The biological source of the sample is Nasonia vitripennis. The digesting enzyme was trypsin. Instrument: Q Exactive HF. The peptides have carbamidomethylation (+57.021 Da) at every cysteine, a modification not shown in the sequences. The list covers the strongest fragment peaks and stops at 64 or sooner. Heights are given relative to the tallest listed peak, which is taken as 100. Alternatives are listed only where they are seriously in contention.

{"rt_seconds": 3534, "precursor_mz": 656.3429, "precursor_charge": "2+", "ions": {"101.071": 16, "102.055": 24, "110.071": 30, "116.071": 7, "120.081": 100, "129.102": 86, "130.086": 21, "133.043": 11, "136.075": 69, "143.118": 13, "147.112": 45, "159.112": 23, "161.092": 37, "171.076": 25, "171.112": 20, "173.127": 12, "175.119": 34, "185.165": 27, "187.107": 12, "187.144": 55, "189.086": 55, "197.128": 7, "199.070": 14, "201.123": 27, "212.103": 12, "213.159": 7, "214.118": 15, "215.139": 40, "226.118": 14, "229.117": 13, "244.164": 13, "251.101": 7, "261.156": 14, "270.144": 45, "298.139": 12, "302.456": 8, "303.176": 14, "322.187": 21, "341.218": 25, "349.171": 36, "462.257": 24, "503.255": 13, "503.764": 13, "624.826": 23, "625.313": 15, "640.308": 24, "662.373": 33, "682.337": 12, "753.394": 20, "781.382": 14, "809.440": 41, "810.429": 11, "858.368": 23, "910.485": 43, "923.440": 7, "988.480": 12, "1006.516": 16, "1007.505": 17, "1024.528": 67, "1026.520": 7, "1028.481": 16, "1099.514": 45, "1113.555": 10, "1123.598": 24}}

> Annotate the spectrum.
120.08 imm F, 129.10 y1-H2O, 130.09 y1-NH3, 147.11 y1, 159.11 int(SV-CO), 161.09 a2, 171.08 b2-H2O, 173.13 int(SI-CO), 187.11 int(SV), 189.09 b2, 201.12 int(SI), 214.12 int(VN), 270.14 b3-H2O, 349.17 y3, 462.26 y4, 503.76 y9-H2O(2+), 662.37 y6, 809.44 y7, 910.49 y8, 1006.52 y9-H2O, 1007.51 y9-NH3, 1024.53 y9, 1123.60 y10

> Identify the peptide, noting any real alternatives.
#1 TSVNTFSIISDK (confidence 99%)

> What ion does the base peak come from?
m/z 120.081 is labelled imm F, which refers to the immonium ion of phenylalanine.